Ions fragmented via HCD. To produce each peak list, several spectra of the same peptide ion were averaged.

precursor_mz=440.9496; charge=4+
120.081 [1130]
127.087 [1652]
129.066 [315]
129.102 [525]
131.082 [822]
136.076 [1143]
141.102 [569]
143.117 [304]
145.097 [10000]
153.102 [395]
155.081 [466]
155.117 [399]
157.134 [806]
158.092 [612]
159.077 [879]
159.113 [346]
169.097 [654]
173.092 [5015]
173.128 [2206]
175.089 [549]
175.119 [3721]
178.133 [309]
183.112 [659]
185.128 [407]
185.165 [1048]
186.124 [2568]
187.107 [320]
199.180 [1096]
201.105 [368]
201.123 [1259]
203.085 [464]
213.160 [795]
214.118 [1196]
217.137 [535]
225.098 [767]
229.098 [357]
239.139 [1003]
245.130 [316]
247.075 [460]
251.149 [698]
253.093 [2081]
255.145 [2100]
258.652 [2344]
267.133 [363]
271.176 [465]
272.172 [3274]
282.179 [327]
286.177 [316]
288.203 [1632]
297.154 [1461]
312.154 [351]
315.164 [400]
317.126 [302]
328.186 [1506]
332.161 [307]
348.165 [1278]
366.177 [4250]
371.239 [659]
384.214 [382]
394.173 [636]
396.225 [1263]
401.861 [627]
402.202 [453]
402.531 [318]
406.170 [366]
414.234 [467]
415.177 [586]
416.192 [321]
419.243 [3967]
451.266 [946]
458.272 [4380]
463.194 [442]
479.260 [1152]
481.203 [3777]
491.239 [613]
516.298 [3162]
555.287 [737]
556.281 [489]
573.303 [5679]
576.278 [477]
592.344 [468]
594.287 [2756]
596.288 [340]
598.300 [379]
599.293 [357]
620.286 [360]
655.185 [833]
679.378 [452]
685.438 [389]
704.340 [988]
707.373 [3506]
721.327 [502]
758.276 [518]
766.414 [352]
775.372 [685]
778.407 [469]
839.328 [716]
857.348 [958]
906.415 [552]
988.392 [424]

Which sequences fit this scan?
TGDEMHSVMEAGPMLR (prob. 99%)

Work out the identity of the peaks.
a2+ 131.082
y1-NH3+ 158.092
b2+ 159.077
y1+ 175.119
y4++ 258.652
y2-NH3+ 271.176
y2+ 288.203
y3+ 419.243
y4+ 516.298
b7+ 758.276
b8-H2O+ 839.328
b8+ 857.348
b9+ 988.392

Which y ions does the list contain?
y1, y2, y3 and y4.